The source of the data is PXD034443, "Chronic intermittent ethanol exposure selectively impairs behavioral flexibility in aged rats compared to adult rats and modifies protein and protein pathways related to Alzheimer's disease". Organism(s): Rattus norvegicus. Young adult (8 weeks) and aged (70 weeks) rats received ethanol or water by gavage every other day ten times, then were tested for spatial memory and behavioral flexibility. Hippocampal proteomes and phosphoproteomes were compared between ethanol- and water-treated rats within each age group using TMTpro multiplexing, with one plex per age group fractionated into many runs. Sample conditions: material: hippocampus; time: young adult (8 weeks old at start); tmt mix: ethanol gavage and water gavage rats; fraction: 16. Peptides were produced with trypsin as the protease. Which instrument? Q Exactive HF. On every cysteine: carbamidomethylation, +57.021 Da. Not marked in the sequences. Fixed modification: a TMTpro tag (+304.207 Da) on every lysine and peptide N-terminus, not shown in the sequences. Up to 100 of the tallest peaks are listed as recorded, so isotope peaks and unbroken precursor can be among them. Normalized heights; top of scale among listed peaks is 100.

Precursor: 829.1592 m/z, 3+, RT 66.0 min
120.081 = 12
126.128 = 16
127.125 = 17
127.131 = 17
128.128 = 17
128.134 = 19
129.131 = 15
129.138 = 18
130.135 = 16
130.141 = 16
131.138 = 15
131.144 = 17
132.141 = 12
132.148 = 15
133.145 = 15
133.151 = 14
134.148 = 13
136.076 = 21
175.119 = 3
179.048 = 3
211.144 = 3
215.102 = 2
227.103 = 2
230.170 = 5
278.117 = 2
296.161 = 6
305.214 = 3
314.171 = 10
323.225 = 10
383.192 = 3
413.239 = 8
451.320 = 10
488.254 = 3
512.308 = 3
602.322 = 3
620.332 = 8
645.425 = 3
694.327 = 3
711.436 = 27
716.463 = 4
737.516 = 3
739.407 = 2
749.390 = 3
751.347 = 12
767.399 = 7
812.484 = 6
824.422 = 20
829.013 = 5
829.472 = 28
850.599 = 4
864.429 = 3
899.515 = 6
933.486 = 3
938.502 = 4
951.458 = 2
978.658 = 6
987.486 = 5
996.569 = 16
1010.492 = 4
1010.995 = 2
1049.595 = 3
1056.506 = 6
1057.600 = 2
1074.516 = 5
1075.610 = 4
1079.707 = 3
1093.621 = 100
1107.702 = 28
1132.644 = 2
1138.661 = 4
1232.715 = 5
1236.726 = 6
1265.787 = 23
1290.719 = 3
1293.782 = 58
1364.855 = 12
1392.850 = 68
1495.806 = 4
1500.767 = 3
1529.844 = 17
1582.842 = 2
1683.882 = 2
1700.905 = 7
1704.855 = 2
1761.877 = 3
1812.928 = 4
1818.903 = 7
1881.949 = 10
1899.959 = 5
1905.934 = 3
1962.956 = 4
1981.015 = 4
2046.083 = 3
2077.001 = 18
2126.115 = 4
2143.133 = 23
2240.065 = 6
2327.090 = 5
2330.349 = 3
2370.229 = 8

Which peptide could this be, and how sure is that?
1) KIQEWVPPSTPYK - 99%

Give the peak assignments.
451.320 y(1), 711.436 y(3), 812.484 y(4), 899.515 y(5), 996.569 y(6), 1093.621 y(7), 737.516 b(1), 850.599 b(2), 978.658 b(3), 1107.702 b(4), 1293.782 b(5), 1392.850 b(6), 1075.610 y(7)-18, 1079.707 a(4), 1265.787 a(5), 1364.855 a(6), 383.192 internal PPST, 136.076 Imm-Y, 305.214 whole tag, 126.128 tag reporter, 127.125 tag reporter, 127.131 tag reporter, 128.128 tag reporter, 128.134 tag reporter, 129.131 tag reporter, 129.138 tag reporter, 130.135 tag reporter, 130.141 tag reporter, 131.138 tag reporter, 131.144 tag reporter, 132.141 tag reporter, 132.148 tag reporter, 133.145 tag reporter, 133.151 tag reporter, 134.148 tag reporter